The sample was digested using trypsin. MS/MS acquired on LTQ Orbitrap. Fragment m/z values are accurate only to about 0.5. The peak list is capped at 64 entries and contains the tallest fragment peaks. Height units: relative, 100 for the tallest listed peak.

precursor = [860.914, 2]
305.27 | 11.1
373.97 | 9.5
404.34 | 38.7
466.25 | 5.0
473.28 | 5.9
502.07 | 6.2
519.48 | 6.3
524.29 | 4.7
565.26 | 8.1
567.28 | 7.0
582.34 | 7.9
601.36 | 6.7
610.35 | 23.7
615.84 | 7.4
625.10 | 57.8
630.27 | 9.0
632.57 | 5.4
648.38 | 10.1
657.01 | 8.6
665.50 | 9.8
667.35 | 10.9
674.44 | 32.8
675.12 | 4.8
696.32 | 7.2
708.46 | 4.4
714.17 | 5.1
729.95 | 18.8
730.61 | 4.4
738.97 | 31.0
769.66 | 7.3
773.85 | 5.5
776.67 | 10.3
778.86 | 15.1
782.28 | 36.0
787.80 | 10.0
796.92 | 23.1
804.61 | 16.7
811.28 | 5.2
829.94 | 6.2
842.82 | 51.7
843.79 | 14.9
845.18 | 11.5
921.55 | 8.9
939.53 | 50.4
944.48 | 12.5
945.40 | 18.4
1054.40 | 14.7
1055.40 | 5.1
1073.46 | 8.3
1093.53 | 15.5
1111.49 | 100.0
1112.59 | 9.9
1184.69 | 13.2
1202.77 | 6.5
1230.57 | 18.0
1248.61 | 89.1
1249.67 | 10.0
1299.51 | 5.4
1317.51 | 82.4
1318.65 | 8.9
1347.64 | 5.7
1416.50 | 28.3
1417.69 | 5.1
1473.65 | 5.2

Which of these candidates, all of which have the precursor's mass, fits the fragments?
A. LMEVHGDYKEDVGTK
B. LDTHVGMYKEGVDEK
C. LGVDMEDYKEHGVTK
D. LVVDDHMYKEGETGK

A.

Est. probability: 99%
Peak annotations: 1111.49 y10, 1248.61 y11, 1317.51 b11, 625.10 y11++, 939.53 y8, 404.34 y4, 782.28 b7, 674.44 y12++, 738.97 y13++, 1416.50 b12, 610.35 b5, 729.95 y13-H2O++, 945.40 b8, 1230.57 y11-H2O, 804.61 y14++, 1093.53 y10-H2O, 1054.40 y9, 1184.69 b10-H2O, 305.27 y3, 667.35 b6, 648.38 y6, 787.80 b14++, 1249.67 y11 iso1, 1112.59 y10 iso1, 665.50 y12-H2O++, 373.97 b3, 630.27 y6-H2O, 921.55 y8-H2O, 1318.65 b11 iso1, 1073.46 b9, 582.34 a5, 615.84 y11-H2O++, 1202.77 b10, 473.28 b4, 1347.64 y12, 1299.51 b11-H2O, 1473.65 b13, 1417.69 b12 iso1